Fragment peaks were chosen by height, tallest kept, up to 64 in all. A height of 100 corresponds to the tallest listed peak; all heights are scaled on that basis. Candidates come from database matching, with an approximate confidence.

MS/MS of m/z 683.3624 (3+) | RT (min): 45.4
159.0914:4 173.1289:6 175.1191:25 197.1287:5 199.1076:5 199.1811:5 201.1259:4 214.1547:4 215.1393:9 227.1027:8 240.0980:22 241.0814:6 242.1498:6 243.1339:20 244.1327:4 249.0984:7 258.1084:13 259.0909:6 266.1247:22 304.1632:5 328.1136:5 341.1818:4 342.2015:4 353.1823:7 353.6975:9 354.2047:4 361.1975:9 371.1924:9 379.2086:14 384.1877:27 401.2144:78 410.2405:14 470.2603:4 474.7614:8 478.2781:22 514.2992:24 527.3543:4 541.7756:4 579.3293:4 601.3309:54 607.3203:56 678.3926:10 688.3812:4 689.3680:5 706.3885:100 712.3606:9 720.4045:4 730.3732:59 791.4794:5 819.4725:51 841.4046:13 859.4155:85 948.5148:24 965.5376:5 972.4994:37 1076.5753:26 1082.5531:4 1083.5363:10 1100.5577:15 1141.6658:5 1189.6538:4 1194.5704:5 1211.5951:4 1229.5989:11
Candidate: HQLVEVIEQLEESLPER
Match confidence: near certain
Formula: C89H146N24O31
Calculated mass: 2047.0586 Da
Precursor error: +3.3 ppm
Matched intensity: 94%
Bond coverage: 15 of 16
Precursor neutral mass: 2047.065 Da
Order taken from the database: H1-Q2
Ion assignments:
175.1191 → y(1)
199.1076 → internal PE-CO
214.1547 → internal QL-CO
215.1393 → internal IE-CO
227.1027 → internal PE
240.0980 → internal EQ-H2O
241.0814 → internal EE-H2O
242.1498 → internal QL
243.1339 → internal IE
249.0984 → b(2)-NH3
258.1084 → internal EQ
259.0909 → internal EE
266.1247 → b(2)
304.1632 → y(2)
342.2015 → internal LVE
353.1823 → internal IEQ-H2O
353.6975 → b(6)++
361.1975 → b(3)-H2O
371.1924 → internal IEQ
379.2086 → b(3)
384.1877 → y(3)-NH3
401.2144 → y(3)
410.2405 → b(7)++
470.2603 → internal QLVE
474.7614 → b(8)++
478.2781 → b(4)
514.2992 → y(4)
541.7756 → y(9)-H2O++
579.3293 → a(5)
601.3309 → y(5)
607.3203 → b(5)
678.3926 → a(6)
688.3812 → b(6)-H2O
689.3680 → b(6)-NH3
706.3885 → b(6)
712.3606 → y(6)-H2O
730.3732 → y(6)
791.4794 → a(7)
819.4725 → b(7)
841.4046 → y(7)-H2O
859.4155 → y(7)
948.5148 → b(8)
972.4994 → y(8)
1076.5753 → b(9)
1082.5531 → y(9)-H2O
1083.5363 → y(9)-NH3
1100.5577 → y(9)
1189.6538 → b(10)
1211.5951 → y(10)-H2O
1229.5989 → y(10)

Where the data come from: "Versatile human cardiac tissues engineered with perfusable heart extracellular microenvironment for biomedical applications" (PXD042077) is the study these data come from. Biological source: Sus scrofa domesticus. Recorded for this sample: material: decellularized heart extracellular matrix hydrogel. Proteins were proteolysed with trypsin. Setup: Q Exactive HF, HCD.